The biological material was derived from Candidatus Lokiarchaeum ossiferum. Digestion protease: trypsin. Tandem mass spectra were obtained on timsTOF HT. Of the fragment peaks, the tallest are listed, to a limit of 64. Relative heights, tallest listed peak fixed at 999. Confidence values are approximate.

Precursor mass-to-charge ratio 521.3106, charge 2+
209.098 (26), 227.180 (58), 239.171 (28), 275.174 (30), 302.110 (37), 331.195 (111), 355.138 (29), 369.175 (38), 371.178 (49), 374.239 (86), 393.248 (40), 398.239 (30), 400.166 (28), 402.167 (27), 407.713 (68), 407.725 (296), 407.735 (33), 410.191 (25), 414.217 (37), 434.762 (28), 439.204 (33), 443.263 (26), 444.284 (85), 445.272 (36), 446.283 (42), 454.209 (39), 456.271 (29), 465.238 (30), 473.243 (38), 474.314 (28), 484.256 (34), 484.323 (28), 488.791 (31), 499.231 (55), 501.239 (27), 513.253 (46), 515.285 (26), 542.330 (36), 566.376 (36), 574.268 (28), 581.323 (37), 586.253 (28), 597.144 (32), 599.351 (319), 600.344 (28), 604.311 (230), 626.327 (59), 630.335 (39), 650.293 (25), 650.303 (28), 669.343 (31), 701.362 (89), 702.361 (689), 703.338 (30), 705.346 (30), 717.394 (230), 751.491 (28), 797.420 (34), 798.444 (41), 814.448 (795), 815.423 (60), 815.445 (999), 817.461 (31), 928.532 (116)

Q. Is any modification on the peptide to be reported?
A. No, nothing to report.

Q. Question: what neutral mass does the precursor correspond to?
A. The value is 1040.607 Da, the product of (m/z − 1.00728) and 2.

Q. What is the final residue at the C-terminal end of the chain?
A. Lysine, i.e. K.

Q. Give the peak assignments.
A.
374.239: y4
445.272: y5 +A
542.330: y6 +P
599.351: y7 +G
702.361: y8 +C
815.445: y9 +L
928.532: y10 +L
227.180: b2 +IL
443.263: b4 +LC
371.178: internal LCGP

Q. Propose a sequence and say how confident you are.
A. ILLCGPAAVGK 0.99